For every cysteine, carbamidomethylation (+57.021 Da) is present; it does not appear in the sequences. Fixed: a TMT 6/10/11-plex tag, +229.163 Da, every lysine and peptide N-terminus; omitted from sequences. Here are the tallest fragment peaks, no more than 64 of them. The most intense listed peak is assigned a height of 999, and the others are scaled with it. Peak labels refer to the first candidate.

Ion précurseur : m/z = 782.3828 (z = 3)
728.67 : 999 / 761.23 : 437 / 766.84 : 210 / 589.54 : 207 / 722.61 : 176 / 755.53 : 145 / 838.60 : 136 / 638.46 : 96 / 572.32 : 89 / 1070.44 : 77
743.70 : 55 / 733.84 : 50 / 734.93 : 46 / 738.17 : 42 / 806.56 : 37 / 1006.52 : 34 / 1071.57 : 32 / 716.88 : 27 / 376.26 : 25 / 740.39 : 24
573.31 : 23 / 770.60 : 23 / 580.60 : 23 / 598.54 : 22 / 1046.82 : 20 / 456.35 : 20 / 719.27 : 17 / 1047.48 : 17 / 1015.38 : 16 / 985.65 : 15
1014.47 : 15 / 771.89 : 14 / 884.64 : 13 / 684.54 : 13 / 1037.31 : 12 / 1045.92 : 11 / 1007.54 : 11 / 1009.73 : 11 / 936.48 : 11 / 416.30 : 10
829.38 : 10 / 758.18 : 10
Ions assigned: [(376.26, "y1"), (572.32, "y3"), (638.46, "y8 2+"), (1070.44, "b8"), (456.35, "y6-H3PO4 2+"), (716.88, "b11-H2O 2+"), (838.60, "b13-H3PO4 2+"), (589.54, "y8-H3PO4 2+ or y13 3+"), (573.31, "y3 isotope"), (1071.57, "b8 isotope")]
Plausible peptides: {"SVYATM[Oxidation]GDHENRS[Phospho]PVK": 0.90}
Modifications: oxidation on M6 and phosphorylation on S13; Formula: C91[13C]8H160N25[15N]2O34PS; Intensity explained: 22%; Bond coverage: 3 of 15; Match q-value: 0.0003; Measured neutral mass: 2344.127 Da; Stretches of unproven order: S1-D8, H9-S13, P14-V15

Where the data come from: The sample under study is from Homo sapiens. Recorded for this sample: strain: HEK293T; material: cells; extract: phosphopeptide enrichment (Fe-NTA); fraction: 5. Proteolysis: trypsin. Setup: Orbitrap Fusion Lumos, CID. Fragments were measured at unit resolution, so match them within 0.5 m/z.